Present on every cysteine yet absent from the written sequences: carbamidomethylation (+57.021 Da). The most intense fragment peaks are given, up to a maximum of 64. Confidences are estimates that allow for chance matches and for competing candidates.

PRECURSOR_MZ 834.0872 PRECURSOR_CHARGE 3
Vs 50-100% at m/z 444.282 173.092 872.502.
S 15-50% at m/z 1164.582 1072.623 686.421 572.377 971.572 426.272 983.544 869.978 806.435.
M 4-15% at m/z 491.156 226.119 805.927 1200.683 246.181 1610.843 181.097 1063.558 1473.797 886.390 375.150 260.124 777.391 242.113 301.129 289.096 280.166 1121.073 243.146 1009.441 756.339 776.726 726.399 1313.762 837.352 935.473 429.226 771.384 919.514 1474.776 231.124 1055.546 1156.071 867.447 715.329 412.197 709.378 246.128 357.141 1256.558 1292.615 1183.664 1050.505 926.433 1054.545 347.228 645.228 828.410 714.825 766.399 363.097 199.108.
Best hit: TASDCGAVKHCLQTVWNKPTVK
Estimated confidence: very strong, 99%
Modified residues: only the fixed ones; Theoretical neutral mass: 2499.2362 Da; Precursor error: +1.4 ppm; Cleavages seen: 18 of 21; From protein: Prosaposin (PSAP, P07602); Taxon: Homo sapiens; Precursor neutral mass: 2499.240 Da; Residues the ladder does not order: T1-A2, G6-A7, V21-K22
Annotated peaks: y2 at 246.181 | y3 at 347.228 | y4 at 444.282 | y5 at 572.377 | y6 at 686.421 | y7 at 872.502 | y8 at 971.572 | y9 at 1072.623 | y10 at 1200.683 | y11 at 1313.762 | y12 at 1473.797 | y13 at 1610.843 | y13++ at 805.927 | y14++ at 869.978 | y15++ at 919.514 | y17++ at 983.544 | y18++ at 1063.558 | y19++ at 1121.073 | y20++ at 1164.582 | y20+++ at 776.726 | b2 at 173.092 | b3 at 260.124 | b4 at 375.150 | b13++ at 714.825 | y4-H2O at 426.272 | y10-NH3 at 1183.664 | y18-H2O++ at 1054.545 | y20-NH3++ at 1156.071 | b3-H2O at 242.113 | b4-H2O at 357.141 | b7-H2O at 645.228 | b10-H2O at 1009.441 | b14-H2O++ at 756.339 | precursor-NH3+++ at 828.410 | internal PT-H2O at 181.097 | internal PT at 199.108 | internal NK at 243.146 | internal CGA at 289.096 | internal WN at 301.129 | internal SDC at 363.097 | internal WNK at 429.226 | b13++ isotope at 715.329 | y13++ isotope at 806.435

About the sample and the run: Sample species: Homo sapiens. The sample: strain: primary adipose-derived stem cells; medium: StemPro E8 serum- and albumin-free medium; time: 24 h preconditioning; method: nanoUPLC C18 reversed phase, Q Exactive Plus, positive mode, label-free. Protease used: trypsin. How were the ions fragmented? By HCD.